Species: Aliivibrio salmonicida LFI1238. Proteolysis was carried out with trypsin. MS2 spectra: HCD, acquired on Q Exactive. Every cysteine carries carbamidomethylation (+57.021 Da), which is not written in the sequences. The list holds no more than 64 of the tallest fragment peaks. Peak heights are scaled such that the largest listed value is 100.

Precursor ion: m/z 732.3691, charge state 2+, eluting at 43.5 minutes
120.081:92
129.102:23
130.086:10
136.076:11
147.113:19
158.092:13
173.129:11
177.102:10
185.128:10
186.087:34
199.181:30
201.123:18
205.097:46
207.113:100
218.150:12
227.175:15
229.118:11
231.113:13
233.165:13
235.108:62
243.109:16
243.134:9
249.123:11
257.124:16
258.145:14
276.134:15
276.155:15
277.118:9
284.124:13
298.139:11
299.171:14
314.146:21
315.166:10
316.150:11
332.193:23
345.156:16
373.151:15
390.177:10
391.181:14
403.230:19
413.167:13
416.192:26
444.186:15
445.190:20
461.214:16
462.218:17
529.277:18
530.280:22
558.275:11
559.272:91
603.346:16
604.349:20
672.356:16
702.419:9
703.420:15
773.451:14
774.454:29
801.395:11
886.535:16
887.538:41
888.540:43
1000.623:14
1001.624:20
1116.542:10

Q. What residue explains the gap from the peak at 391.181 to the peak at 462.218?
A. The match is alanine (A): gap 71.037, residue mass 71.037.

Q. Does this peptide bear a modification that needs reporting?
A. Negative.

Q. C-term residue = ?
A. Lysine (K)

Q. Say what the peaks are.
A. 147.113 (y1), 276.155 (y2), 391.181 (y3), 462.218 (y4), 559.272 (y5), 672.356 (y6), 801.395 (y7), 1116.542 (y10), 235.108 (b2), 129.102 (y1-H2O), 130.086 (y1-NH3), 258.145 (y2-H2O), 445.190 (y4-NH3), 207.113 (a2), 284.124 (int. PAD), 298.139 (int. IDS-H2O), 316.150 (int. IDS), 413.167 (int. PADE), 120.081 (imm(F))

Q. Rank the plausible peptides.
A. SFIDSLEIPADEK
Match probability: 99%
Alternative assignments: none found

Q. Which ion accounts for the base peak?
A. m/z 207.113, ion a2, the first 2 residues (SF), charge 1+, minus CO.

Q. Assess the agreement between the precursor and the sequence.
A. From the calculated m/z, 732.3668, an error of +3.1 ppm follows.